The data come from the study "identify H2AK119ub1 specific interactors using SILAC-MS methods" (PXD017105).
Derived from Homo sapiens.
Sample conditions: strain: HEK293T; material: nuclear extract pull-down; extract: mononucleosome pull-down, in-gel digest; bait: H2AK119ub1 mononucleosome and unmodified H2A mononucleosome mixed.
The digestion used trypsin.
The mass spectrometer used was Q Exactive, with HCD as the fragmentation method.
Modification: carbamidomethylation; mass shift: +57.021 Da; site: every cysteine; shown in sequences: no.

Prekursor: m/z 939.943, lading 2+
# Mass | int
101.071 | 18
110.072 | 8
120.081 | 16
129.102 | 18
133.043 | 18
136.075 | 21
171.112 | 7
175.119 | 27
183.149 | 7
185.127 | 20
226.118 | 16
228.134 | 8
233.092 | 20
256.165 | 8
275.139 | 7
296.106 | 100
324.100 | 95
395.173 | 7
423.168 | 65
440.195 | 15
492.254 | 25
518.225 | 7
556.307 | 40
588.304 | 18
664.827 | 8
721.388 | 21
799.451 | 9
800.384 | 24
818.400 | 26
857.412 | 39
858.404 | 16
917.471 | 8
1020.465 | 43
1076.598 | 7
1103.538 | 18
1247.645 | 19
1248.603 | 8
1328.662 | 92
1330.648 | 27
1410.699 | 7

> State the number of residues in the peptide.
A total of 15 residues.

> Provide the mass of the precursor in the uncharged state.
By the relation M = (m/z − 1.00728) × 2, M is 1877.871 Da.

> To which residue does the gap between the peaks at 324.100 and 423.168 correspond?
Difference 99.068, in line with valine (V) (residue mass 99.068).

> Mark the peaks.
296.106 = a2; 324.100 = b2; 1328.662 = y11; 423.168 = b3; 556.307 = y5; 818.400 = y7; 800.384 = y7-18; 136.075 = immonium Y; 185.127 = y1; 1103.538 = y9; 133.043 = a1; 101.071 = immonium Q; 120.081 = immonium F; 226.118 = internal-QP; 256.165 = y2; 917.471 = y8; 664.827 = y11^2; 228.134 = internal-VQ; 395.173 = a3

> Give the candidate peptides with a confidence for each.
{"CYVQPQWVFDSVNAR(+10.01)": "99%"}

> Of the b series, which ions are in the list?
b2 and b3.

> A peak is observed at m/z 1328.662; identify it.
m/z 1328.662 is due to y11, that is, the last 11 residues (PQWVFDSVNAR), charge 1+.

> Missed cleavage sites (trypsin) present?
None were missed.

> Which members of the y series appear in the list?
y1, y2, y5, y7, y8, y9 and y11.